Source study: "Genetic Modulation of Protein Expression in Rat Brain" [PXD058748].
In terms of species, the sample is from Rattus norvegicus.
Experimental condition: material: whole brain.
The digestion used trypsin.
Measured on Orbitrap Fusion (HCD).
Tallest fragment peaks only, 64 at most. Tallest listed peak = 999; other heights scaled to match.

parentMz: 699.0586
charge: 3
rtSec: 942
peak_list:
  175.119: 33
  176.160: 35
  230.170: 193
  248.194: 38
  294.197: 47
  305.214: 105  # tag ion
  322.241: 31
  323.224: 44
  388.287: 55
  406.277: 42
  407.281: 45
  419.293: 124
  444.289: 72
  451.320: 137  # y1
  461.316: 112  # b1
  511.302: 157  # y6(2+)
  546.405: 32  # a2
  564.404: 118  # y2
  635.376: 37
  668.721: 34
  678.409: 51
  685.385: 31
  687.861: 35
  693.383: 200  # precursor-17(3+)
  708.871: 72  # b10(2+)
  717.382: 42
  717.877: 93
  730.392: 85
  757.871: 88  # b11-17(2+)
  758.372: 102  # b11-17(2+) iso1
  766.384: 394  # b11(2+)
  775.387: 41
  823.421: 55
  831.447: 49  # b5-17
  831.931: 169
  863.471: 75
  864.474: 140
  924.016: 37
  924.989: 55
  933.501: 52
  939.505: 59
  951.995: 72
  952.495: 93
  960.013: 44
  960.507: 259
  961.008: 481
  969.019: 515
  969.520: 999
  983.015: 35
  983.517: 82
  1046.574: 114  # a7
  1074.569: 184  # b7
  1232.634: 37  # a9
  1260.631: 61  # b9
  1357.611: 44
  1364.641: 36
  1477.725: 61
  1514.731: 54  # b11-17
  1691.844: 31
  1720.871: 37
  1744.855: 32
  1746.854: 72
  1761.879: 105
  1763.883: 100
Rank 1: [TMTpro]-RLGC[Carbamidomethyl]GPEGERDIK[TMTpro] (prob. 0.99)
Chemical formula: C76[13C]14H153N23[15N]4O27S; Bond coverage: 6 of 12; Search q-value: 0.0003; Neutral mass: 2094.154 Da